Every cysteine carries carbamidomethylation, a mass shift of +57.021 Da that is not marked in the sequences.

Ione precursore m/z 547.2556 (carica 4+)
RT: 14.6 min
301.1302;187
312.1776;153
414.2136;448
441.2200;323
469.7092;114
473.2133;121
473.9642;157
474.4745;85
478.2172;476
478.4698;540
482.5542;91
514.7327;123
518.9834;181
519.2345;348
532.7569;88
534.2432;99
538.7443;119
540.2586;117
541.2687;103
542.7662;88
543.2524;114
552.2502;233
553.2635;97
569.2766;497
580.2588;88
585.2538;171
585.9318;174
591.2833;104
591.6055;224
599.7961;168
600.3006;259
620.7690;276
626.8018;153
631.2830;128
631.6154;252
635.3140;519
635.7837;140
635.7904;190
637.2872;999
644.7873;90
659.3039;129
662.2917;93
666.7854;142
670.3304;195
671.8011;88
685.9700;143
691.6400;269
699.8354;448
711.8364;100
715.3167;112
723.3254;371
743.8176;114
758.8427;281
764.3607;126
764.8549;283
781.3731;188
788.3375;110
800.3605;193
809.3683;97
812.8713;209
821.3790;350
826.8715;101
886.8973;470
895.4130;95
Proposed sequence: IYHMNEEATRAEATQEHR, secure, 99%
Mods: none
Precursor error: -1.7 ppm
Explained intensity: 66%
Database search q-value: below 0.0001
Observed mass: 2184.993 Da
Assigned peaks:
* 637.2872 = y16(3+)
* 478.4698 = y16(4+) iso1
* 635.3140 = y11(2+)
* 569.2766 = y4
* 478.2172 = y16(4+)
* 886.8973 = y15(2+)
* 414.2136 = b3
* 699.8354 = y12(2+)
* 723.3254 = b12(2+)
* 821.3790 = y14(2+)
* 519.2345 = y17(4+) iso1
* 441.2200 = y3
* 758.8427 = b13(2+)
* 691.6400 = y17(3+)
* 552.2502 = y4-NH3
* 591.6055 = y15(3+)
* 812.8713 = y14-NH3(2+)
* 670.3304 = y5
* 800.3605 = b14-H2O(2+)
* 301.1302 = YH internal
* 518.9834 = y17(4+)
* 599.7961 = y10(2+)
* 626.8018 = y11-NH3(2+)
* 312.1776 = y2
* 659.3039 = b5
* 764.3607 = y13(2+)
* 788.3375 = b6
* 591.2833 = y10-NH3(2+)
* 809.3683 = b14(2+)
* 482.5542 = b12(3+)

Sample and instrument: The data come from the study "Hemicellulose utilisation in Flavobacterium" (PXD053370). The sample was taken from Flavobacterium sp. F52. Recorded for this sample: strain: DSM2064 (UW101); material: whole cells; medium: minimal A medium with glucose. Proteins were subjected to digestion with trypsin. Instrument = Orbitrap Fusion.